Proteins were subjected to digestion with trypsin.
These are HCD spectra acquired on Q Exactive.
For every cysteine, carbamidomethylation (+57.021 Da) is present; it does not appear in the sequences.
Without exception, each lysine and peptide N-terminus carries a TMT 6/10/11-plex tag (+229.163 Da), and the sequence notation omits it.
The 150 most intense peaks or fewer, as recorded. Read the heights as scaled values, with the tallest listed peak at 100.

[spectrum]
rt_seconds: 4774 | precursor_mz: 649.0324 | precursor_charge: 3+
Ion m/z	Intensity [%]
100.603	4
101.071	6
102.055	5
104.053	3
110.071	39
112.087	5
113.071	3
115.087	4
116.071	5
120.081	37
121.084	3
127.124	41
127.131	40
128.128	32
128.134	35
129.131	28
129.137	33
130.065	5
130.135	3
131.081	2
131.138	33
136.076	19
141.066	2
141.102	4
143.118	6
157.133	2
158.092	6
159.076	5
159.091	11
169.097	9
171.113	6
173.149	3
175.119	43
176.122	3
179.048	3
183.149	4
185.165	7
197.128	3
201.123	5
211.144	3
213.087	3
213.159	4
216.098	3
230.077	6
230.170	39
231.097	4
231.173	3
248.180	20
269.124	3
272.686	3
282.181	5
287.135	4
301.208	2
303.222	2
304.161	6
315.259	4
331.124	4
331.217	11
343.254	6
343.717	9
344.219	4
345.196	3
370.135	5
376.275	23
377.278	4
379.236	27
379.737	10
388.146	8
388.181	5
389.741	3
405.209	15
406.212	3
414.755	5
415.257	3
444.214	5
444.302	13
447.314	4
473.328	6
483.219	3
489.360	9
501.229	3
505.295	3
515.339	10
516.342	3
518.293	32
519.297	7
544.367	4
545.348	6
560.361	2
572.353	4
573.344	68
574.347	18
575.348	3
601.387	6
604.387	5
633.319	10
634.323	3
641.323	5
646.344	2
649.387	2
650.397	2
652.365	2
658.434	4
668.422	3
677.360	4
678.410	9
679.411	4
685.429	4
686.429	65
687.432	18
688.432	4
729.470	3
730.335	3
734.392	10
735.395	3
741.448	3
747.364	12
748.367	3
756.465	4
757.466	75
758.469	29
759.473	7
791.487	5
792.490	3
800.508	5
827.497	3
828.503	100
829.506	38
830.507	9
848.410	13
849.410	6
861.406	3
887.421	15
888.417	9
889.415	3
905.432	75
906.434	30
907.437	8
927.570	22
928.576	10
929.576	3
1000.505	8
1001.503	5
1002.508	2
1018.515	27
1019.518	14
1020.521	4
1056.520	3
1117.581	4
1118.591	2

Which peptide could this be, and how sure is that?
1. TLEIAAVLGTNDITER, high, 99%

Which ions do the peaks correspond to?
175.119 is y1+, 304.161 is y2+, 405.209 is y3+, 518.293 is y4+, 633.319 is y5+, 747.364 is y6+, 848.410 is y7+, 905.432 is y8+, 1018.515 is y9+, 1117.581 is y10+, 331.217 is b1+, 444.302 is b2+, 573.344 is b3+, 686.429 is b4+, 757.466 is b5+, 828.503 is b6+, 927.570 is b7+, 158.092 is y1-NH3+, 287.135 is y2-NH3+, 388.181 is y3-NH3+, 730.335 is y6-NH3+, 887.421 is y8-H2O+, 444.214 is y8-H2O++, 1000.505 is y9-H2O+, 668.422 is b4-H2O+, 303.222 is a1+, 545.348 is a3+, 658.434 is a4+, 729.470 is a5+, 800.508 is a6+, 131.081 is internal-GT-CO, 141.066 is internal-GT-H2O, 143.118 is internal-AV-CO, 159.076 is internal-GT, 171.113 is internal-AV, 185.165 is internal-VL-CO, 213.087 is internal-TE-H2O, 213.159 is internal-VL, 216.098 is internal-TN, 230.077 is internal-ND, 231.097 is internal-TE, 331.124 is internal-TND, 388.146 is internal-GTND, 102.055 is imm. E, 112.087 is imm. R-NH3, 230.170 is cleaved tag, 127.124 is tag reporter, 127.131 is tag reporter, 128.128 is tag reporter, 128.134 is tag reporter, 129.131 is tag reporter, 129.137 is tag reporter, 130.135 is tag reporter, 131.138 is tag reporter, 176.122 is y1+ isotope, 231.173 is cleaved tag isotope, 406.212 is y3+ isotope, 519.297 is y4+ isotope, 574.347 is b3+ isotope, 575.348 is b3+ 2nd isotope, 634.323 is y5+ isotope, 687.432 is b4+ isotope, 688.432 is b4+ 2nd isotope, 748.367 is y6+ isotope, 758.469 is b5+ isotope, 759.473 is b5+ 2nd isotope, 829.506 is b6+ isotope, 830.507 is b6+ 2nd isotope, 849.410 is y7+ isotope, 888.417 is y8-H2O+ isotope, 889.415 is y8-H2O+ 2nd isotope, 906.434 is y8+ isotope, 907.437 is y8+ 2nd isotope, 928.576 is b7+ isotope, 929.576 is b7+ 2nd isotope, 1001.503 is y9-H2O+ isotope, 1002.508 is y9-H2O+ 2nd isotope, 1019.518 is y9+ isotope, 1020.521 is y9+ 2nd isotope, 1118.591 is y10+ isotope

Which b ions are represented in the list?
b1, b2, b3, b4, b5, b6 and b7.

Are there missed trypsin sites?
Missed sites: 0.

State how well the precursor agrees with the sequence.
Calc. m/z 649.0316, error +1.2 ppm.

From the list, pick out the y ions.
y1, y2, y3, y4, y5, y6, y7, y8, y9 and y10.